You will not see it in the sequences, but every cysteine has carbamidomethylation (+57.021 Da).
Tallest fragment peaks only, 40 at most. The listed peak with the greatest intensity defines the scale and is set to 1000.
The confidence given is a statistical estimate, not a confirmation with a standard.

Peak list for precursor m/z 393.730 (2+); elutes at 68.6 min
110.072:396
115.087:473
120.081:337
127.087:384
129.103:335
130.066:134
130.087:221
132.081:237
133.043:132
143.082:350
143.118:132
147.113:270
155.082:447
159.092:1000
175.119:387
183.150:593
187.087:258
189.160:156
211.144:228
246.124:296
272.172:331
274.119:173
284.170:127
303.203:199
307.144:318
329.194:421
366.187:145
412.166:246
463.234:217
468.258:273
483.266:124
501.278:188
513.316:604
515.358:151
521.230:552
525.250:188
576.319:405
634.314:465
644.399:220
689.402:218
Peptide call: PLLGVCK (0.99)
PTMs: only the fixed ones | Chemical formula: C35H63N9O9S | Bonds covered: 5 of 6
Fragment annotation: y1-18 = 129.103, y1-17 = 130.087, imm C(cam) = 133.043, y1 = 147.113, a2 = 183.150, b2 = 211.144, y2 = 307.144, y4 = 463.234, y5 = 576.319, y6 = 689.402

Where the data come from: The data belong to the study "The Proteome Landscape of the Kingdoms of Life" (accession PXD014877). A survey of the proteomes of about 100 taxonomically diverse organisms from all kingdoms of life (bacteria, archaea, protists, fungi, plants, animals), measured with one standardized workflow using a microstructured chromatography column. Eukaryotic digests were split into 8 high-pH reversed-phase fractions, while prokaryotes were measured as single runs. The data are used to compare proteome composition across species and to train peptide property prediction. Recorded for this sample: organism: Gallus gallus; fraction: high-pH fraction 7. Enzyme: trypsin. Tandem mass spectra were obtained on Q Exactive by means of HCD fragmentation.